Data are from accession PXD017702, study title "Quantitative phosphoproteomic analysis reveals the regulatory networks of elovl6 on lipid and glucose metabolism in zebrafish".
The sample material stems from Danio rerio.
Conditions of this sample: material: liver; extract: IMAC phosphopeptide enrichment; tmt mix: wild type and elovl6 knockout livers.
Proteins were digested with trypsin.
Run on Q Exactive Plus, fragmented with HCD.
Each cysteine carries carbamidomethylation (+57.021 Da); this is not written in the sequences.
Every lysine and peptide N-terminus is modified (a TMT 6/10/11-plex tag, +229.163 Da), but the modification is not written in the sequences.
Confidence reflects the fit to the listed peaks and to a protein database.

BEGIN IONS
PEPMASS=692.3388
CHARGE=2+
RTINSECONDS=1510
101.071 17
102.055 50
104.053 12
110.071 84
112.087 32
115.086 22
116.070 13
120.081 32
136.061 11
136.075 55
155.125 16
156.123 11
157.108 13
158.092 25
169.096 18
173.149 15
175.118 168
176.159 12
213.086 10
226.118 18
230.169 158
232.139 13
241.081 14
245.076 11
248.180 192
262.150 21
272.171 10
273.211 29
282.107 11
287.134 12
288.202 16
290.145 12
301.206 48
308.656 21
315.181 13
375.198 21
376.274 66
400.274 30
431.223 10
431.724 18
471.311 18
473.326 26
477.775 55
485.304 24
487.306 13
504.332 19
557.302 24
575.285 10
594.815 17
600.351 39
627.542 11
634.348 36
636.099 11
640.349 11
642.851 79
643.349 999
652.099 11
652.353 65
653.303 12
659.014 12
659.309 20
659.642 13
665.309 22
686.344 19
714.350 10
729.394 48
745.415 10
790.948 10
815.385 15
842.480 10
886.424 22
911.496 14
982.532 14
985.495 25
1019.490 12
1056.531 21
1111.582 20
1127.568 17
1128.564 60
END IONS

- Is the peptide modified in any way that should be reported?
  Yes. Present: phosphorylation on S7.

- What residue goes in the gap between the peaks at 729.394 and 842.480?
  The separation is 113.086, consistent with leucine or isoleucine (L/I) at residue mass 113.084.

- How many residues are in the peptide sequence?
  10 residues.

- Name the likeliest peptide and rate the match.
  1. AVAEELS[+79.9663]AER: confident, 99%

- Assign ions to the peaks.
  175.118	y1
375.198	y3
301.206	b1
400.274	b2
471.311	b3
600.351	b4
729.394	b5
842.480	b6
157.108	y1-H2O
158.092	y1-NH3
287.134	y2-NH3
557.302	y5-H3PO4
686.344	y6-H3PO4
815.385	y7-H3PO4
886.424	y8-H3PO4
985.495	y9-H3PO4
911.496	b7-H3PO4
982.532	b8-H3PO4
1111.582	b9-H3PO4
273.211	a1
643.349	precursor-H3PO4++
102.055	Imm-E
112.087	Imm-R-NH3
230.169	tag ion

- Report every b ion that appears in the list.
  b1, b2, b3, b4, b5 and b6.

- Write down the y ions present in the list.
  y1 and y3.